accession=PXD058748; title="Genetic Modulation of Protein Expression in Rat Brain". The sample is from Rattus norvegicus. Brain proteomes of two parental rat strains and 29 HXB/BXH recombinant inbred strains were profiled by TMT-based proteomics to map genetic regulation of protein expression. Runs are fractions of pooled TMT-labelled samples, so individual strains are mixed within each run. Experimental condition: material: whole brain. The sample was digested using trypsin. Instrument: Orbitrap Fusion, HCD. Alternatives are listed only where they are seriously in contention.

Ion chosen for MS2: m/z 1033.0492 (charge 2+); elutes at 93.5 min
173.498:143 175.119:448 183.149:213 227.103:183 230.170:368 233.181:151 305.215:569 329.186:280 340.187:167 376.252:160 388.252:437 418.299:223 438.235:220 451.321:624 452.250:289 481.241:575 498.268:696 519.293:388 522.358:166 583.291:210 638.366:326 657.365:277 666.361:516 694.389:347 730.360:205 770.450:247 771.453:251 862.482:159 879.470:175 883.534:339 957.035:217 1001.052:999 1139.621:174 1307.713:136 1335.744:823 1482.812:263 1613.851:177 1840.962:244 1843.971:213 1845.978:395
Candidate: (tmtpro)-M(ox)MFPVFLGQPVPPER (very high, 99%)
Chemical formula: C90[13C]7H150N20[15N]2O23S2 | Cleavages seen: 8 of 14 | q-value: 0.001
Explained peaks:
173.498 143 ?
175.119 448 y1
183.149 213 ?
227.103 183 ?
230.170 368 ?
233.181 151 ?
305.215 569 whole tag
329.186 280 ?
340.187 167 ?
376.252 160 ?
388.252 437 ?
418.299 223 ?
438.235 220 ?
451.321 624 ?
452.250 289 b1
481.241 575 y4-NH3
498.268 696 y4
519.293 388 b2-CH4SO
522.358 166 ?
583.291 210 b2
638.366 326 ?
657.365 277 ?
666.361 516 b3-CH4SO
694.389 347 y6
730.360 205 b3
770.450 247 ?
771.453 251 ?
862.482 159 b5-CH4SO
879.470 175 y8
883.534 339 ?
957.035 217 ?
1001.052 999 p-CH4SO++
1139.621 174 y10
1307.713 136 b9-CH4SO
1335.744 823 y12
1482.812 263 y13
1613.851 177 y14
1840.962 244 ?
1843.971 213 ?
1845.978 395 ?